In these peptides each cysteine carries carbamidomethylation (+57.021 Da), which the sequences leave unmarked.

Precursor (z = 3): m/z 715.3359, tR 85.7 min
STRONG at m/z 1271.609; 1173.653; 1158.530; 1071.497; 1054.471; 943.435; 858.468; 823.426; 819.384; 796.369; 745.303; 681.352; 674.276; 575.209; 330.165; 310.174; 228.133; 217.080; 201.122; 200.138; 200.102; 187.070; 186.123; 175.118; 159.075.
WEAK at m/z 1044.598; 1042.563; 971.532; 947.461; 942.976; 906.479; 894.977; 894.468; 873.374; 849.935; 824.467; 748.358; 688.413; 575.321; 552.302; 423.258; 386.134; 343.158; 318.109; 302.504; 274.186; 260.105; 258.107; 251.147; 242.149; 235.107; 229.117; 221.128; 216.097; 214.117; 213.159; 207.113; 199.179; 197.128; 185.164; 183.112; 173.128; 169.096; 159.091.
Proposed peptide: DAMQEVAQLSQFDEELYK [0.99]
Molecular formula: C93H142N22O34S
Precursor error: +3.7 ppm
Bond coverage: 12 of 17
Neutral mass: 2142.986 Da
Matched peaks: y2+ = 310.174, y3+ = 423.258, y4+ = 552.302, y6+ = 796.369, y7+ = 943.435, y8+ = 1071.497, y9+ = 1158.530, y10+ = 1271.609, b2+ = 187.070, b3+ = 318.109, b5+ = 575.209, b6+ = 674.276, b8+ = 873.374, y8-NH3+ = 1054.471, a2+ = 159.075

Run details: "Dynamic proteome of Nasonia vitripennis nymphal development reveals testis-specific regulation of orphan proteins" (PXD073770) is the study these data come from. Source species: Nasonia vitripennis. The digest was prepared with trypsin. The experiment used Q Exactive HF as its mass spectrometer.